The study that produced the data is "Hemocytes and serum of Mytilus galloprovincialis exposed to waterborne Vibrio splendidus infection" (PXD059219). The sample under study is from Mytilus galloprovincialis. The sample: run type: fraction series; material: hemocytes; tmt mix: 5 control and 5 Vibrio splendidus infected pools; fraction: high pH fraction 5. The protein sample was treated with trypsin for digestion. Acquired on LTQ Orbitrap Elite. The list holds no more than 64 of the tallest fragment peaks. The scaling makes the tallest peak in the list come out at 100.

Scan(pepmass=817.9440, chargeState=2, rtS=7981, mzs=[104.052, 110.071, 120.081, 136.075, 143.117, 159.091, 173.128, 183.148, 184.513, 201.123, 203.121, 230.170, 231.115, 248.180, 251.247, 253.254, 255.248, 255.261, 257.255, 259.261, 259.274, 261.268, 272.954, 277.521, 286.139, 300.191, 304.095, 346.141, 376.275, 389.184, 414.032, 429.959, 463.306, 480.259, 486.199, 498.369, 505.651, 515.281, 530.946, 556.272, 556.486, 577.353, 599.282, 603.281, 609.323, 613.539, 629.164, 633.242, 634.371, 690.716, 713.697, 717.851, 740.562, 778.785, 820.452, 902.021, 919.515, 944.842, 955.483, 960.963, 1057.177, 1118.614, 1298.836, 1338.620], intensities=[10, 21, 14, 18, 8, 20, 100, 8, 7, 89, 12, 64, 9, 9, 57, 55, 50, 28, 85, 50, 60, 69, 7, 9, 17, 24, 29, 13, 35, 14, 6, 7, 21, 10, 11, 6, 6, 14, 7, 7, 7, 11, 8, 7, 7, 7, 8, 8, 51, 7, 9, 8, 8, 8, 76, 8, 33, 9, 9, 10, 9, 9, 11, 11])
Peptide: TVVMDGLVWGNSK(tmt)
Match probability: 99%
Modifications: a TMT 6/10/11-plex tag on K13; Elemental formula: C70[13C]4H120N17[15N]O21S; Mass error: +2.1 ppm; Intensity explained: 42%; Bonds covered: 9 of 12; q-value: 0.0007; Source protein: Elongation factor 1-delta (MGAL_10B031759, A0A8B6E013); Residues: 199-211; Organism: Mytilus galloprovincialis; Observed mass: 1633.873 Da; Order taken from the database: T1-V2, M4-G6
Peak annotations: imm(M) 104.05, imm(W) 159.09, a2 173.13, b2 201.12, whole tag 230.17, DGL internal 286.14, b3 300.19, MDG internal 304.10, VMD internal 346.14, y1 376.28, y2 463.31, y3 577.35, b6 603.28, y4 634.37, y5 820.45, y6 919.52